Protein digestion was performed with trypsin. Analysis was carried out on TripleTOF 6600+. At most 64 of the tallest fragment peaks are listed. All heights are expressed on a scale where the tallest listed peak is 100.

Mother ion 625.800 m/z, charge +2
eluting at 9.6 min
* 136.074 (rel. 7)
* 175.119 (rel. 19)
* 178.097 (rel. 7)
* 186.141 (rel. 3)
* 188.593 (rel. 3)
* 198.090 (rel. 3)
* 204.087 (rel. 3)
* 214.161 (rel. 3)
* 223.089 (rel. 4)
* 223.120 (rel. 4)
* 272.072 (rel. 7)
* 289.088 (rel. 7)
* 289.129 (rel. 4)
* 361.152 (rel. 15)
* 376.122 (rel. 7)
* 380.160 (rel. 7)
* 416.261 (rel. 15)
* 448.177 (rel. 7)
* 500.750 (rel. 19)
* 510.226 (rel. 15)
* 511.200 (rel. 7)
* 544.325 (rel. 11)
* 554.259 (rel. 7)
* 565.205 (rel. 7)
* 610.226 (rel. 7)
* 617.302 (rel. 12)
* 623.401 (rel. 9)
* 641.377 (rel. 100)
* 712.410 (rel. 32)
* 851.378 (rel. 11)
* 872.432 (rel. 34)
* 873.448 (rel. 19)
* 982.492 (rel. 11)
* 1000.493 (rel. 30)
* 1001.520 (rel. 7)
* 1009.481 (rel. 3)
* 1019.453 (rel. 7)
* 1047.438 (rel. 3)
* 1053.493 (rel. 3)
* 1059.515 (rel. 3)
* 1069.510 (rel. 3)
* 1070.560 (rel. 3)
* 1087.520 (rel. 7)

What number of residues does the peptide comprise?
Its length is 10 residues.

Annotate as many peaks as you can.
136.074: Imm-Y; 175.119: y1; 361.152: b3-H2O; 416.261: y3; 500.750: y8++; 544.325: y4; 610.226: b5; 641.377: y5; 712.410: y6; 872.432: y7; 1000.493: y8; 1069.510: y9-H2O; 1087.520: y9

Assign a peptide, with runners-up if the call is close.
YSQC[Carbamidomethyl]APQLQR (confident, 99%)

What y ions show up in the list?
y1, y3, y4, y5, y6, y7, y8 and y9.

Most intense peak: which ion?
For m/z 641.377, the assignment is y5: the last 5 residues (PQLQR), charge 1+.

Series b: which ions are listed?
b5.

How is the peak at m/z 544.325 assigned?
The identity of the m/z 544.325 peak is y4: the last 4 residues (QLQR), charge 1+.